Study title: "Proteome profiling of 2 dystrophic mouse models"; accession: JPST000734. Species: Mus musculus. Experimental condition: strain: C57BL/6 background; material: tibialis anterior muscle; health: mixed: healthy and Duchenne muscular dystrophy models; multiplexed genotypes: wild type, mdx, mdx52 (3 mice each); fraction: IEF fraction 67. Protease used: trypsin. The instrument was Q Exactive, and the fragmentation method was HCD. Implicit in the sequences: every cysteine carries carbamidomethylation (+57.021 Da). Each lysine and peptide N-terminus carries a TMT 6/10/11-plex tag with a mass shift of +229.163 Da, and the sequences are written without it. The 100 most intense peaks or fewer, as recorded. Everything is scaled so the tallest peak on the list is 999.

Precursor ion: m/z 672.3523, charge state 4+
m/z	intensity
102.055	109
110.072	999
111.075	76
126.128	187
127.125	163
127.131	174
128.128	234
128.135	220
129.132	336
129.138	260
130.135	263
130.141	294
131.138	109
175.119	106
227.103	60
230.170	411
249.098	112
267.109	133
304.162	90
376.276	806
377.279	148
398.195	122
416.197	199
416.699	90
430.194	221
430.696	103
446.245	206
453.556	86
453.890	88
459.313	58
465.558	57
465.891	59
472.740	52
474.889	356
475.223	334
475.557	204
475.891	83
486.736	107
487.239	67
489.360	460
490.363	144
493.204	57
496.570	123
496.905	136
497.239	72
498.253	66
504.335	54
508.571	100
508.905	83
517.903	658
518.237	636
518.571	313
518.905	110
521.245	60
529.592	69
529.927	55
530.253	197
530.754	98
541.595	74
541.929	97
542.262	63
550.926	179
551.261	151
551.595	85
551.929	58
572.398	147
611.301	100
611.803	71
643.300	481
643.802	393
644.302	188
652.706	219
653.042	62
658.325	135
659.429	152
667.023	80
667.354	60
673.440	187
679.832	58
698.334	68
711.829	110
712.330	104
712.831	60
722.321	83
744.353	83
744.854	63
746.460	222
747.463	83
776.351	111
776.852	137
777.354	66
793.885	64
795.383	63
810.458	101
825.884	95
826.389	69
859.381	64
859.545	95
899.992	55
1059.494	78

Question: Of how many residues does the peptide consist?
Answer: Residues: 19.

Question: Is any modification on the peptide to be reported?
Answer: Yes, list oxidation on M3 and oxidation on M17.

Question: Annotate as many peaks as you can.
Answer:
| m/z | ion |
|---|---|
| 102.055 | immonium E |
| 110.072 | immonium H |
| 111.075 | immonium H isotope |
| 126.128 | reporter |
| 127.125 | reporter |
| 127.131 | reporter |
| 128.128 | reporter |
| 128.135 | reporter |
| 129.132 | reporter |
| 129.138 | reporter |
| 130.135 | reporter |
| 130.141 | reporter |
| 131.138 | reporter |
| 227.103 | internal PE |
| 230.170 | cleaved tag |
| 249.098 | internal EH-H2O |
| 267.109 | internal EH |
| 376.276 | y1 |
| 377.279 | y1 isotope |
| 430.194 | b5++ |
| 430.696 | b5++ isotope |
| 446.245 | b2 |
| 474.889 | b10+++ |
| 475.223 | b10+++ isotope |
| 475.557 | b10+++ 2nd isotope |
| 475.891 | b10+++ 3rd isotope |
| 486.736 | b6++ |
| 487.239 | b6++ isotope |
| 489.360 | y2 |
| 490.363 | y2 isotope |
| 493.204 | internal PEHE |
| 517.903 | b11+++ |
| 518.237 | b11+++ isotope |
| 518.571 | b11+++ 2nd isotope |
| 518.905 | b11+++ 3rd isotope |
| 521.245 | b7-H2O++ |
| 530.253 | b7++ |
| 530.754 | b7++ isotope |
| 550.926 | b12+++ |
| 551.261 | b12+++ isotope |
| 551.595 | b12+++ 2nd isotope |
| 551.929 | b12+++ 3rd isotope |
| 572.398 | y3-CH4SO |
| 643.300 | b9++ |
| 643.802 | b9++ isotope |
| 644.302 | b9++ 2nd isotope |
| 658.325 | b4-CH4SO |
| 659.429 | y4-CH4SO |
| 711.829 | b10++ |
| 712.330 | b10++ isotope |
| 712.831 | b10++ 2nd isotope |
| 722.321 | b4 |
| 746.460 | y5-CH4SO |
| 747.463 | y5-CH4SO isotope |
| 776.351 | b11++ |
| 776.852 | b11++ isotope |
| 777.354 | b11++ 2nd isotope |
| 795.383 | b5-CH4SO |
| 810.458 | y5 |
| 825.884 | b12++ |
| 826.389 | b12++ isotope |
| 859.381 | b5 |
| 859.545 | y6-CH4SO |
| 1059.494 | b7 |

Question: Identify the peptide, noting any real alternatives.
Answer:
  TDM[+15.9949]EHLSPEHEVILSSM[+15.9949]IK (confidence 0.99)

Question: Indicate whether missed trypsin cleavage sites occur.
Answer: No, none.

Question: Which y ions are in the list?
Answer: y1, y2 and y5.

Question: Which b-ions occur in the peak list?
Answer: b2, b4, b5, b6, b7, b9, b10, b11 and b12.

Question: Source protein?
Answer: RAB11-binding protein RELCH (Relch, Q148V7), residues 1143 to 1161.